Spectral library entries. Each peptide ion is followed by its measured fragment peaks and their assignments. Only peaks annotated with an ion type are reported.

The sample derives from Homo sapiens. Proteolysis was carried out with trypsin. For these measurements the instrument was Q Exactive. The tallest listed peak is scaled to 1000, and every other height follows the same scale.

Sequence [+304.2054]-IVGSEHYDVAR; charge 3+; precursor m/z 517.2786
102.055[131] [Imm-E],
110.072[1000] [Imm-H],
112.087[44] [Imm-R-NH3],
136.076[166] [Imm-Y],
158.092[94] [y1-NH3],
175.119[373] [y1],
229.131[60] [y2-NH3],
246.156[50] [y2],
345.224[276] [y3],
380.689[89] [y6²⁺],
390.299[94] [a1],
418.293[486] [b1],
460.251[167] [y4],
574.389[64] [b3],
623.315[262] [y5],
643.407[60] [b4-H2O],
661.419[48] [b4],
760.371[94] [y6],
790.458[86] [b5]
Probability: 99%